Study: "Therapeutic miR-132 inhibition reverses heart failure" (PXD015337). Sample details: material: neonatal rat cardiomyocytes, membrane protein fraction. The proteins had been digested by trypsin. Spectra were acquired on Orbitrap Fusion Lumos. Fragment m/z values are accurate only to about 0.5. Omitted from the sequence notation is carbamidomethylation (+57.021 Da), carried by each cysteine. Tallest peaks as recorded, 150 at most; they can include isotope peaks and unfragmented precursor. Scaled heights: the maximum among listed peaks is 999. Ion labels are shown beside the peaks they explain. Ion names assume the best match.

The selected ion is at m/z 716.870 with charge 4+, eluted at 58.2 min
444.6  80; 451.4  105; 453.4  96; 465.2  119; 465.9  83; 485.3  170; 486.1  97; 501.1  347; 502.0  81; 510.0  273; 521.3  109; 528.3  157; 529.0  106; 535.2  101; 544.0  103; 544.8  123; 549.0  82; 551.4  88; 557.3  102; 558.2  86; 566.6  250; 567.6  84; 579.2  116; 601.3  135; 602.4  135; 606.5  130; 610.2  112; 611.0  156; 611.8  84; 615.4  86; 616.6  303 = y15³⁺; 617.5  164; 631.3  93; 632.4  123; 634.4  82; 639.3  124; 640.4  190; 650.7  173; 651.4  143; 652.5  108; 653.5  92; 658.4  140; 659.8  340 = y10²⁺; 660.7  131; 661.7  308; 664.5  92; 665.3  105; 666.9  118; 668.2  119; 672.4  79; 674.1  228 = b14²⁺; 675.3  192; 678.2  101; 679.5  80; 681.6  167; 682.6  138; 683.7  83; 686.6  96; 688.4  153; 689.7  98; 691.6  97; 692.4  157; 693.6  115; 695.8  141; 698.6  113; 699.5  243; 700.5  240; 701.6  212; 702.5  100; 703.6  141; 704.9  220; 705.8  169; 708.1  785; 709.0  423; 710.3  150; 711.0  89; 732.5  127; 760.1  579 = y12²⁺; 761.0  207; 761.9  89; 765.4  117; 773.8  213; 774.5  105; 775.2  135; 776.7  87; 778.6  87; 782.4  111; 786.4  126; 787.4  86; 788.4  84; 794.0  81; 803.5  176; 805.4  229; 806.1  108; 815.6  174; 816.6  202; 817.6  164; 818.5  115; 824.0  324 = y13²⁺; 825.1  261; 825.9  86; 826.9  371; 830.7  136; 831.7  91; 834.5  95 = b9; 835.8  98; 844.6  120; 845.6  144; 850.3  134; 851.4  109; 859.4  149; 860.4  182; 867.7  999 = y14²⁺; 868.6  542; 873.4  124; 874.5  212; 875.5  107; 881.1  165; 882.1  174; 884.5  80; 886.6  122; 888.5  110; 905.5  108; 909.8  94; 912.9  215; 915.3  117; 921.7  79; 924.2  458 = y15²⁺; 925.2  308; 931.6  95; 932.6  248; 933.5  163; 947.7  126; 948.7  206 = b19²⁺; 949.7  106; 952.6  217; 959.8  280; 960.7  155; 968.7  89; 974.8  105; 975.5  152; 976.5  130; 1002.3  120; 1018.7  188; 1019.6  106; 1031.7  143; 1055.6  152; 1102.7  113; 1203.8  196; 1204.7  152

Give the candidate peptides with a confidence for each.
LSLHGPGATLALSQVTPHDDRMFLCK
Confidence: 0.99
Could also be: none found

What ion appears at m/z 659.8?
At m/z 659.8: y10²⁺, corresponding to the last 10 residues (PHDDRMFLCK), charge 2+.

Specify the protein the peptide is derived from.
Cell surface glycoprotein MUC18 (Mcam, Q9EPF2), residues 94 to 119.